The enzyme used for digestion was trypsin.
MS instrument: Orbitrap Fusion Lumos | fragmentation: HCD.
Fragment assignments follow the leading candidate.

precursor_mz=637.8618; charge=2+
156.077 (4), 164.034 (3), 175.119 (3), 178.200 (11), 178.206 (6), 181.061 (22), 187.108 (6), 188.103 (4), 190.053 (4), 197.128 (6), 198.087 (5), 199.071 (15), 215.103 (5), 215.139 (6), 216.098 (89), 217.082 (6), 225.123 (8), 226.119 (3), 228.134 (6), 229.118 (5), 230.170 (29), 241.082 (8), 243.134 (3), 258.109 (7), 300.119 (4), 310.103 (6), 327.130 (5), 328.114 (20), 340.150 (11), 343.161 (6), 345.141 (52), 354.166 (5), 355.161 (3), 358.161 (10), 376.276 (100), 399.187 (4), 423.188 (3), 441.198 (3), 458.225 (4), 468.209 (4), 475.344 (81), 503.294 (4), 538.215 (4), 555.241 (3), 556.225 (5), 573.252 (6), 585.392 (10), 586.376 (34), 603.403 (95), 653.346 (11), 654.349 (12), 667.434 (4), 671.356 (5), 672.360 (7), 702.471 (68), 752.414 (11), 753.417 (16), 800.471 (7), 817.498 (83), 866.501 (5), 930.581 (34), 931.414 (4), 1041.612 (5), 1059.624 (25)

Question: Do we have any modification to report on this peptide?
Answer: Yes. Modification entry: a TMT 6/10/11-plex tag on K9.

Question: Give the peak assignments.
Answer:
376.276	y1
603.403	y3
216.098	b2
817.498	y5
475.344	y2
702.471	y4
345.141	b3
930.581	y6
586.376	y3-17
230.170	tag ion
1059.624	y7
328.114	b3-17
199.071	b2-17
340.150	int(ELD-18)
585.392	y3-18
358.161	int(ELD)
225.123	int(EL-18)
800.471	y5-17
258.109	int(QE)
187.108	int(DV-28)
215.139	int(EL-28)
573.252	b5
228.134	int(VQ)
343.161	int(DVQ)
1041.612	y7-18
327.130	b3-18
198.087	b2-18
229.118	int(LD)
556.225	b5-17
215.103	int(DV)
188.103	a2
458.225	b4
441.198	b4-17
555.241	b5-18
243.134	int(EL)

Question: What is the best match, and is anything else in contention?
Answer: SQELDVQVK[TMT6plex]
Probability correct: 0.99

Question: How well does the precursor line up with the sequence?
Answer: Theory gives m/z 637.8613; the error is then +0.8 ppm.